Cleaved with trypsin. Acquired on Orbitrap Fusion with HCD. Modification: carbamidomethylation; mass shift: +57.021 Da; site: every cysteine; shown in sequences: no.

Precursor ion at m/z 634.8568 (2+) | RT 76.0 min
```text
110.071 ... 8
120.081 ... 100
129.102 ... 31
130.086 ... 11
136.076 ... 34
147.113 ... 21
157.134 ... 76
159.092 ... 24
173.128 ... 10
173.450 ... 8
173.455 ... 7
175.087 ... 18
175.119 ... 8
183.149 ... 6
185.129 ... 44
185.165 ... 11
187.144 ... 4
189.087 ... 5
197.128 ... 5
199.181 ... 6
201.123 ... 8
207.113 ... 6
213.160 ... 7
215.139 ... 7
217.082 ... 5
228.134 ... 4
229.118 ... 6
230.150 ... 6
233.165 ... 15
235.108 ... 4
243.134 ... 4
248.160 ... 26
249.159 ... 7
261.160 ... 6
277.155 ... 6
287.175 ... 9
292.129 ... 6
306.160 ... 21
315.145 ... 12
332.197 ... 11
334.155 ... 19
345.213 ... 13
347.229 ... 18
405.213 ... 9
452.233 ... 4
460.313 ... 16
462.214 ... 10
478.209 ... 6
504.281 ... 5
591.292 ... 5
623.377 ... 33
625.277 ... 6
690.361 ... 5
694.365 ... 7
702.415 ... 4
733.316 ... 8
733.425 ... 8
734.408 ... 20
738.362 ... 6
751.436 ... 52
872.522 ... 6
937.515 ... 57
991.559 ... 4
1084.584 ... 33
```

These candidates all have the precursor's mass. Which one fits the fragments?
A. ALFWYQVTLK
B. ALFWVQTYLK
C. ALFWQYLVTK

C, which is ALFWQYLVTK. Count the b and y ions that match: 7 for A, 6 for B and 10 for C.

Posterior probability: 99%
Assigned peaks: 120.081 (imm F), 157.134 (a2), 937.515 (y7), 751.436 (y6), 185.129 (b2), 136.076 (imm Y), 1084.584 (y8), 623.377 (y5), 129.102 (y1-H2O), 248.160 (y2), 159.092 (imm W), 306.160 (internal-FW-CO), 147.113 (y1), 734.408 (y6-NH3), 334.155 (internal-FW), 347.229 (y3), 460.313 (y4), 233.165 (internal-LF-CO), 315.145 (internal-WQ), 332.197 (b3), 185.165 (internal-LV-CO), 130.086 (y1-NH3), 173.128 (internal-VT-CO), 462.214 (internal-FWQ), 405.213 (internal-QYL), 201.123 (internal-VT), 733.425 (y6-H2O), 249.159 (internal-YL-CO), 213.160 (internal-LV), 261.160 (internal-LF), 277.155 (internal-YL), 292.129 (internal-QY), 478.209 (internal-WQY), 230.150 (y2-H2O), 625.277 (internal-FWQY), 591.292 (internal-WQYL), 504.281 (internal-QYLV)